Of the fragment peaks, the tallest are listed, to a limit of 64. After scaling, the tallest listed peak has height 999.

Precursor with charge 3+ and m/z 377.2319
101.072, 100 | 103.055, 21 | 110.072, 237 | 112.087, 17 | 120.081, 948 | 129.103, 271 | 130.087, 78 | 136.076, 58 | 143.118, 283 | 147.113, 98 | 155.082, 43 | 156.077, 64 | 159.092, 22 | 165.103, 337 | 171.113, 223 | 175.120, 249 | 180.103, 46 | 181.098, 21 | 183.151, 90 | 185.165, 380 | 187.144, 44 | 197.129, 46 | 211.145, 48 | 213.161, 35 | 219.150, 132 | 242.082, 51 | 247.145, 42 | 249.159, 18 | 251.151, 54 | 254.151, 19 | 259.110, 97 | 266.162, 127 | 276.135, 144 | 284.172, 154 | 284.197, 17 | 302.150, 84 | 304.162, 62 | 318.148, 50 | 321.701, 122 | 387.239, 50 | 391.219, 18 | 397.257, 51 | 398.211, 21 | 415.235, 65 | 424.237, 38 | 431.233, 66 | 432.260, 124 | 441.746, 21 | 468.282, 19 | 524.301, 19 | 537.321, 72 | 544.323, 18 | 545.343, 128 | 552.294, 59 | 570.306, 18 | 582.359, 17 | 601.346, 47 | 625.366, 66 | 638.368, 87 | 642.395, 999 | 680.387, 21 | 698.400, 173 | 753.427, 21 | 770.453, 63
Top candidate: LVFQPLKER
Probability: 0.90
Modifications: none
Calculated monoisotopic mass: 1128.6655 Da
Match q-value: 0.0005
Taxon: Neurospora crassa
Observed mass: 1128.674 Da
Residues whose order the peaks leave open: L1-V2
Interpreted peaks: [(101.072, "imm. Q"), (112.087, "imm. R-NH3"), (120.081, "imm. F"), (175.120, "y1"), (183.151, "internal PL-CO"), (185.165, "a2"), (211.145, "internal PL"), (213.161, "b2"), (219.150, "internal VF-CO"), (247.145, "internal VF"), (276.135, "internal FQ"), (304.162, "y2"), (321.701, "y5++"), (415.235, "y3-NH3"), (432.260, "y3"), (468.282, "internal PLKE"), (545.343, "y4"), (625.366, "y5-NH3"), (642.395, "y5"), (753.427, "y6-NH3"), (770.453, "y6")]

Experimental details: organism=Neurospora crassa. Digestion: trypsin. Measured on Q Exactive.